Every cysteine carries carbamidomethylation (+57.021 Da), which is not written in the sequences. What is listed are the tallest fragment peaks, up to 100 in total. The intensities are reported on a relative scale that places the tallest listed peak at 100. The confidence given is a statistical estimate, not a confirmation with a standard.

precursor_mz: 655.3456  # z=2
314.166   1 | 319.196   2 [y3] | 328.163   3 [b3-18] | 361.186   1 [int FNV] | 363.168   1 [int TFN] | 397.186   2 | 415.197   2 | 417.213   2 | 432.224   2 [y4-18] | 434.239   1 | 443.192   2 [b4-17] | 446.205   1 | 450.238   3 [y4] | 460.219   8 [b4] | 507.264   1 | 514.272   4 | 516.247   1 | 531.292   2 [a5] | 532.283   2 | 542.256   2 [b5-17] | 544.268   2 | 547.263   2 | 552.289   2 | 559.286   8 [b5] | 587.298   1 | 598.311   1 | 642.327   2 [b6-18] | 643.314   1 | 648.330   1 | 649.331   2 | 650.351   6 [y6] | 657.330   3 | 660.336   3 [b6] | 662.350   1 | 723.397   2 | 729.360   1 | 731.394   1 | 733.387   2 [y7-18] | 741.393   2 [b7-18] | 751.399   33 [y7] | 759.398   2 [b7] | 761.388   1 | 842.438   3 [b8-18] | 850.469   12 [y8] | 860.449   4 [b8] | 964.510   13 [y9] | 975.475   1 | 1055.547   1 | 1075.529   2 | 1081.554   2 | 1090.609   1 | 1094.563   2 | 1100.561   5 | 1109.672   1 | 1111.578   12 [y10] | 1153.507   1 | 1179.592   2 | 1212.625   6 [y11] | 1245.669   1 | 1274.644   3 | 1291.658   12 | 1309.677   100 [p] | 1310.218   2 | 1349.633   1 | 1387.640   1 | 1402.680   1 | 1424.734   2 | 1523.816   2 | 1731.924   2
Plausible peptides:
1) PTFNVTVTMTAK | firm
Modifications: none; Chemical formula: C58H96N14O18S; Error: +1.4 ppm; Species: Mus musculus; Cleavage: one end was not made by the enzyme

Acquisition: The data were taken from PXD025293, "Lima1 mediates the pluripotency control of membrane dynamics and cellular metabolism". Species of origin: Mus musculus. Proteolysis was carried out with trypsin. Data acquired on timsTOF Pro. These are deconvoluted peaks, so an ion of higher charge, the precursor included, can appear at its 1+ m/z.